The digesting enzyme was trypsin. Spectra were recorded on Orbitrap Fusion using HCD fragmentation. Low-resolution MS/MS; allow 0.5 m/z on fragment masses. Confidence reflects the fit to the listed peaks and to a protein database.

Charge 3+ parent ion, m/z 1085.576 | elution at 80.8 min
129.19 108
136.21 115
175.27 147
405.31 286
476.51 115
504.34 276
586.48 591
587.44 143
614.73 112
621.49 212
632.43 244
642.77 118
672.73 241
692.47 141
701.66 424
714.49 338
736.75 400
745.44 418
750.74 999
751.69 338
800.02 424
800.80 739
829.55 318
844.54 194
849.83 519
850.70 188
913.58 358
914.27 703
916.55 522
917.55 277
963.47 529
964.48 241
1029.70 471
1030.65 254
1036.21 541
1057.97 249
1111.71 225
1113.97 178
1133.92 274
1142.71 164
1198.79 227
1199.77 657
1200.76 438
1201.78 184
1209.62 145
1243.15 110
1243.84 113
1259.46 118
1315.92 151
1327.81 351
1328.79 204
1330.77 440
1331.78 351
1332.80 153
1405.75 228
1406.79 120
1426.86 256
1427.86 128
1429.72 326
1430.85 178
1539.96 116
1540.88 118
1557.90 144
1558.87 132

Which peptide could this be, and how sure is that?
IRHVDAHATLNDGVVVQVMGLLSNNNQALR
Estimated probability: 99%
Also possible: none close

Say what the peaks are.
175.27 is y1 | 621.49 is b5 | 642.77 is b18^3 | 672.73 is b12^2 | 692.47 is b6 | 750.74 is b14^2 | 800.02 is b15^2 | 829.55 is y7 or b7 | 849.83 is b16^2 | 913.58 is b17^2 | 916.55 is y8 | 917.55 is y8 M+1 | 963.47 is b18^2 | 1029.70 is y9 | 1030.65 is y9 M+1 | 1113.97 is b21^2 | 1142.71 is y10 | 1199.77 is y11 | 1200.76 is y11 M+1 | 1327.81 is b25^2 | 1330.77 is y12 | 1331.78 is y12 M+1 | 1429.72 is y13 | 1430.85 is y13 M+1 | 1539.96 is y14-H2O | 1557.90 is y14 | 1558.87 is y14 M+1